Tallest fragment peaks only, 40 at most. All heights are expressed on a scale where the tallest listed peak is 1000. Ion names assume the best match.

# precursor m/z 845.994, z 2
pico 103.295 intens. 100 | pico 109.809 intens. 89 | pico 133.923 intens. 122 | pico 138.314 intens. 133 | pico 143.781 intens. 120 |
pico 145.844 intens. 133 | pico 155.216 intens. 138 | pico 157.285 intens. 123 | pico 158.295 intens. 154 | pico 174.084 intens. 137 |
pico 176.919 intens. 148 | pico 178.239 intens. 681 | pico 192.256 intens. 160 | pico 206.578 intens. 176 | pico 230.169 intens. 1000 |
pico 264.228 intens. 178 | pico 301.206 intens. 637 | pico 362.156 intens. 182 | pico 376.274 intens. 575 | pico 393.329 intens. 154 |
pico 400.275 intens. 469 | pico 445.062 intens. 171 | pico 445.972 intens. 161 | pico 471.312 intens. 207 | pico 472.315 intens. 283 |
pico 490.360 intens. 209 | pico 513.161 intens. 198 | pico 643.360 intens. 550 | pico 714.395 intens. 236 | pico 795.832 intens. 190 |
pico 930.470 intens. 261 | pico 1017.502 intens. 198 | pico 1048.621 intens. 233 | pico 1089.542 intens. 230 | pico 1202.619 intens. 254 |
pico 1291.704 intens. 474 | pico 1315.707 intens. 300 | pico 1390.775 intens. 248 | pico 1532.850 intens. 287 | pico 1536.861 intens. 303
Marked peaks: 376.274 y1; 301.206 b1; 400.275 b2; 471.312 b3; 643.360 b5; 714.395 b6; 930.470 b8; 1017.502 b9; 230.169 intact tag
Assignment: (tmt)-AVAGDASESALLK(tmt) selected as M+1
Conf.: 90%
Formula: C68[13C]8H130N16[15N]2O24
Calculated mass: 1688.9714 Da
Intensity explained: 39%
Cleavages seen: 8 of 12
Precursor neutral mass: 1689.973 Da (M+1 peak)
Probable second peptide in the scan: (tmt)-AVVEEM(ox)QGLLK(tmt)/2 at m/z 845.99, with 1089.542 b8; 1202.619 b9; 1291.704 y9; 1315.707 b10; 1390.775 y10

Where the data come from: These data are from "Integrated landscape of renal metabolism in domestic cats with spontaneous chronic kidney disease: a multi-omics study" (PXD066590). The sample under study is from Felis catus. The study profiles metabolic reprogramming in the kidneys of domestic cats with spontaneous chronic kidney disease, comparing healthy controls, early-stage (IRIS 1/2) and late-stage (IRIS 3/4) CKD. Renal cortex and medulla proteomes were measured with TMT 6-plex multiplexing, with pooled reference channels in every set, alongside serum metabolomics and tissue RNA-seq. Conditions of this sample: material: kidney cortex. For digestion, trypsin was used. The experiment used Orbitrap Fusion Lumos as its mass spectrometer.